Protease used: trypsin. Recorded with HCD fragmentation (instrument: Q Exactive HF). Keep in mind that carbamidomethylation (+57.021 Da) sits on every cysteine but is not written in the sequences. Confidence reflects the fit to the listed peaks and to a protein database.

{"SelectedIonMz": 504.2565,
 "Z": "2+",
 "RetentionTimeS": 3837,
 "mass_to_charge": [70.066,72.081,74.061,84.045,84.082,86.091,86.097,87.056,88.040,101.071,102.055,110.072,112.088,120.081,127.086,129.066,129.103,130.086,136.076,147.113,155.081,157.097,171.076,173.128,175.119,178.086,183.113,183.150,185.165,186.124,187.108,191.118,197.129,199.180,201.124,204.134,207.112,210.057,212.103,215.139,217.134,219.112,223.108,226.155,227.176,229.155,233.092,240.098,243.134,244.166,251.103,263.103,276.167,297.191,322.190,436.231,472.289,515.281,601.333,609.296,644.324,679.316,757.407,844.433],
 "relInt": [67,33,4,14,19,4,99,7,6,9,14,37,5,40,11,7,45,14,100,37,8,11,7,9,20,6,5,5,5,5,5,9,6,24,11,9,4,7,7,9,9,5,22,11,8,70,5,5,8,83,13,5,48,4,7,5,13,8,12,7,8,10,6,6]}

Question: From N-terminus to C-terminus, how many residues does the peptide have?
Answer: 9 residues.

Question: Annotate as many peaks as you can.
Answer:
136.076 → Y immonium
86.097 → L/I immonium
244.166 → y2
70.066 → P immonium
129.103 → y1-H2O
147.113 → y1
72.081 → V immonium
223.108 → a2
84.082 → K-NH3 immonium
84.045 → E-H2O immonium
130.086 → y1-NH3
102.055 → E immonium
251.103 → b2
226.155 → y2-H2O
201.124 → int(SL)
157.097 → int(GV)
215.139 → int(LE-CO)
173.128 → int(SL-CO)
243.134 → int(LE)
515.281 → y5
644.324 → y6
757.407 → y7
844.433 → y8
88.040 → D immonium
233.092 → b2-H2O
183.113 → int(SL-H2O)

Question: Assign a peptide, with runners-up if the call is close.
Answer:
1) YSLEGVDPK, 0.99